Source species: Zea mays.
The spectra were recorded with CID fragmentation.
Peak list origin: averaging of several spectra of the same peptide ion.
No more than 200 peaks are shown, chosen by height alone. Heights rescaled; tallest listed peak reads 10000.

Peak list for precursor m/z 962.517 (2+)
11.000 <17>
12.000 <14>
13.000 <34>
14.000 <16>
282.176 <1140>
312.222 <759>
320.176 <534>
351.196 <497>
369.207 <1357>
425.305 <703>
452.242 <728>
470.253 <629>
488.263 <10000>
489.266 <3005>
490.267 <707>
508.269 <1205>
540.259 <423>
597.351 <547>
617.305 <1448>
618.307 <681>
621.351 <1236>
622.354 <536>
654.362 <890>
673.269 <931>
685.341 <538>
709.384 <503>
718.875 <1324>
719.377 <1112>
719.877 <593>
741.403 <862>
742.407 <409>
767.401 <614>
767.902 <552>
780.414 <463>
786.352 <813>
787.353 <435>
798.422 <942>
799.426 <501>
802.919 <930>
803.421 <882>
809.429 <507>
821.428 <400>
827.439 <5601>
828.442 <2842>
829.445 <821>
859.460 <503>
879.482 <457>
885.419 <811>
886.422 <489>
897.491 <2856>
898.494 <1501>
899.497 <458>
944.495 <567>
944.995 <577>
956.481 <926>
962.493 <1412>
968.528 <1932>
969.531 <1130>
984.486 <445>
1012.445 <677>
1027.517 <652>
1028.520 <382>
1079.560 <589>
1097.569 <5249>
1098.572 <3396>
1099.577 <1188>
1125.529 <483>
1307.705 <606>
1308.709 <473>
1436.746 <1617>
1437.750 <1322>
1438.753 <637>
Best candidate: VIVLN[Deamidated]GGSGVAEPLEPALST, 0.99
PTMs: deamidation on N5 | Molecular formula: C85H142N20O30 | Backbone bonds with an ion: 11 of 19
Peak identities:
mz,ion
282.176,int PAL
312.222,b3
320.176,y3
369.207,int PALS
425.305,b4
470.253,y5-H2O
488.263,y5
489.266,y5 isotope
490.267,y5 2nd isotope
508.269,int PLEPA
597.351,b6
617.305,y6
618.307,y6 isotope
621.351,int PLEPAL
622.354,int PLEPAL isotope
741.403,b8
742.407,b8 isotope
780.414,b9-H2O
798.422,b9
799.426,b9 isotope
809.429,y8-H2O
827.439,y8
828.442,y8 isotope
829.445,y8 2nd isotope
879.482,b10-H2O
897.491,b10
898.494,b10 isotope
899.497,b10 2nd isotope
956.481,y9
962.493,precursor^2
968.528,b11
969.531,b11 isotope
1027.517,y10
1028.520,y10 isotope
1079.560,b12-H2O
1097.569,b12
1098.572,b12 isotope
1099.577,b12 2nd isotope
1307.705,b14
1308.709,b14 isotope
1436.746,b15
1437.750,b15 isotope
1438.753,b15 2nd isotope